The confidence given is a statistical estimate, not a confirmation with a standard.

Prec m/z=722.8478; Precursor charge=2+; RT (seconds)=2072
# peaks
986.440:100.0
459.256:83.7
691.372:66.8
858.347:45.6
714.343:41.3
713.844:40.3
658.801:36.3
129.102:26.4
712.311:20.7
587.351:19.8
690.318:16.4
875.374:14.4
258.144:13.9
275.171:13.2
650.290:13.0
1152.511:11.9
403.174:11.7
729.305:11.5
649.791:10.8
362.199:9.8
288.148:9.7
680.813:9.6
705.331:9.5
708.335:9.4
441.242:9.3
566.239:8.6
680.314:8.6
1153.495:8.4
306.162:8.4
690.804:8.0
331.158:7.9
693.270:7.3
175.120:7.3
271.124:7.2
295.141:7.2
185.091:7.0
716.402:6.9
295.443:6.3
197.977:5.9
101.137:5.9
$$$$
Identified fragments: y2 +QK at 275.171; y3 +S at 362.199; y4 +P at 459.256; y5 +K at 587.351; y6 +E at 716.402; b2 +MR at 288.148; b3 +D at 403.174; b4 +Y at 566.239; b5 +Y at 729.305; b6 +E at 858.347; b7 +K at 986.440; b10++ +PSQ at 649.791; y1-H2O at 129.102; y2-NH3 at 258.144; y4-H2O at 441.242; b2-NH3 at 271.124; b9-H2O at 1152.511; b9-NH3 at 1153.495; precursor-H2O++ at 713.844; precursor-NH3++ at 714.343; internal PS at 185.091; b10++ isotope at 650.290
Top candidate: MRDYYEKPSQK (99%)
Modifications: none
Precursor mass error: -0.4 ppm
Matched intensity: 67%
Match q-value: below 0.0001
Neutral mass: 1443.681 Da

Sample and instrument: For digestion, trypsin was used. Acquisition: HCD on Orbitrap Exploris 480.